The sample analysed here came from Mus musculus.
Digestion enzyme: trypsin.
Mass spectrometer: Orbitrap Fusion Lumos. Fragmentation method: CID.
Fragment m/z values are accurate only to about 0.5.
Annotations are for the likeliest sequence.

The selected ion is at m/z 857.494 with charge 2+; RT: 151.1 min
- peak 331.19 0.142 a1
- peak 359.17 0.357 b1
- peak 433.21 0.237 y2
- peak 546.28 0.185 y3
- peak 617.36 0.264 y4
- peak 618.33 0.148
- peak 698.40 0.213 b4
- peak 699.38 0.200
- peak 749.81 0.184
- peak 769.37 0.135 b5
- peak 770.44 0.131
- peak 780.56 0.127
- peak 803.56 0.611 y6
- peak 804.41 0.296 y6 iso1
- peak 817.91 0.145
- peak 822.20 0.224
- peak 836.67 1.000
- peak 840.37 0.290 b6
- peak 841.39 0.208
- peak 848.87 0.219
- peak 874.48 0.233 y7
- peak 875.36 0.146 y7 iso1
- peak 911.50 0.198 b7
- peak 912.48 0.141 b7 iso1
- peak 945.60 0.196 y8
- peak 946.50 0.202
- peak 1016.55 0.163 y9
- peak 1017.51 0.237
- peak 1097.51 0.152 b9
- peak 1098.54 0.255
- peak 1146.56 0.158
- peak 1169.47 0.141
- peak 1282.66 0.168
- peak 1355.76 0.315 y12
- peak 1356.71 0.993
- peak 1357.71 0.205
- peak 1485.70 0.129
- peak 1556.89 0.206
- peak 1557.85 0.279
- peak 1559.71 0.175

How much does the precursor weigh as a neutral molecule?
1712.973 Da. Working: subtract the proton mass 1.00728 from the m/z, then multiply by 2.

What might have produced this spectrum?
[TMT6plex]-EPLEAAAGEALGK[TMT6plex] [99%]

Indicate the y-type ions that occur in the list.
y2, y3, y4, y6, y7, y8, y9 and y12.

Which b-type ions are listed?
b1, b4, b5, b6, b7 and b9.

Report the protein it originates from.
Retinol dehydrogenase (Rdh8, D3Z6W3), residues 46 to 58.